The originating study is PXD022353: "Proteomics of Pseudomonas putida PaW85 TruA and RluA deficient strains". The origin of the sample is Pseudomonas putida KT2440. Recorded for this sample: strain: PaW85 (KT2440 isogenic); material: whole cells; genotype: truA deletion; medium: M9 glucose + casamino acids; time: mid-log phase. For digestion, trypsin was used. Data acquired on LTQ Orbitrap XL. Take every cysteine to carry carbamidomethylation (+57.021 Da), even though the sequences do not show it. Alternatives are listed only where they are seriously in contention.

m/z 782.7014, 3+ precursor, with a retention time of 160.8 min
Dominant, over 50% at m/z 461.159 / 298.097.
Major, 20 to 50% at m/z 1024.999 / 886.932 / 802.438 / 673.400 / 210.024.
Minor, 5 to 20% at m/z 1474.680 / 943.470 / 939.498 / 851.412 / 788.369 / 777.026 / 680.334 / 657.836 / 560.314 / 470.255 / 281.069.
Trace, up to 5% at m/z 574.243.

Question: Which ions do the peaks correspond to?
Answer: 298.10 b2; 461.16 b3; 470.26 y8++; 560.31 y5; 574.24 b4; 673.40 y6; 680.33 y12++; 777.03 precursor-NH3+++; 802.44 y7; 851.41 y15++; 886.93 y16++; 939.50 y8; 943.47 y17++; 1025.00 y18++; 1474.68 y13

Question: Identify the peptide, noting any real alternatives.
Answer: CHYLANIDGSEFHELSANLR
Estimated confidence: 0.99

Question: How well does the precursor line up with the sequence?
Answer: From the calculated m/z, 782.7026, an error of -1.5 ppm follows.

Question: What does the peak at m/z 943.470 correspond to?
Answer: m/z 943.470 is y17++: the last 17 residues (LANIDGSEFHELSANLR), charge 2+.

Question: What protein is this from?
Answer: Glucose-6-phosphate isomerase 1 (pgi1, Q88LW9), residues 182 to 201 (shared; other genes: 1).